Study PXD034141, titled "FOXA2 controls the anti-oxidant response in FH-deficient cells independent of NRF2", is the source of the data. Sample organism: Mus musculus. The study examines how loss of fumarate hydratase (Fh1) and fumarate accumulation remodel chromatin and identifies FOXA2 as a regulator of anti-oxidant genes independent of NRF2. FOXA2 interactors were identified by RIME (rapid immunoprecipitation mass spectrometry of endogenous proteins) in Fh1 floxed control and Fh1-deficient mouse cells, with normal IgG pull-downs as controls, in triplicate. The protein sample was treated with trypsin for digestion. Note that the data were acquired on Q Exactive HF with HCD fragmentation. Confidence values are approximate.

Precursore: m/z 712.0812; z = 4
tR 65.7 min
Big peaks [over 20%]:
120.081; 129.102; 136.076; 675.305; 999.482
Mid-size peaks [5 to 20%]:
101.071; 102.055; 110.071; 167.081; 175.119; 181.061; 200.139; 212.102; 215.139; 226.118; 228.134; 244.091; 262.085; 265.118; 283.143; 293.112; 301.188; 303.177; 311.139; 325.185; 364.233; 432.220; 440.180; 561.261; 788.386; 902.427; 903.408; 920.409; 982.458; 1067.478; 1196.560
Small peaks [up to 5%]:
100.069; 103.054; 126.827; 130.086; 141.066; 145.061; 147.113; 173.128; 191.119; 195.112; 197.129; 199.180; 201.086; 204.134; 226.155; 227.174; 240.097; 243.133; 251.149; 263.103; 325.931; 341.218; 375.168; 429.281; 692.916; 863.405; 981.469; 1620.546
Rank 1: FN[+0.9840]KDQQSAFYEILNM[+15.9949]PNLNEEQR
ID confidence: 0.90
Modifications: deamidation on N2 and oxidation on M15 | Precursor mass error: -2.4 ppm | Explained intensity: 69% | Bonds covered: 11 of 22 | Taxon: Staphylococcus aureus | Precursor neutral mass: 2844.296 Da | Residues whose order the peaks leave open: F1-N2, K3-A8, Y10-M15
Marked peaks: 175.119 = y1, 303.177 = y2, 432.220 = y3, 561.261 = y4, 675.305 = y5, 788.386 = y6, 902.427 = y7, 999.482 = y8, 263.103 = b2, 920.409 = b8, 1067.478 = b9, 981.469 = y8-H2O, 982.458 = y8-NH3, 1196.560 = y10-CH4SO, 199.180 = internal IL-CO, 200.139 = internal LN-CO, 212.102 = internal PN, 215.139 = internal EI-CO, 227.174 = internal IL, 228.134 = internal LN, 243.133 = internal EI, 244.091 = internal DQ, 262.085 = internal NM[+15.9949], 265.118 = internal YE-CO, 283.143 = internal FY-CO, 293.112 = internal YE, 311.139 = internal FY, 325.185 = internal PNL, 341.218 = internal ILN, 375.168 = internal LNM[+15.9949], 440.180 = internal FYE, 101.071 = immonium Q, 102.055 = immonium E, 120.081 = immonium F, 136.076 = immonium Y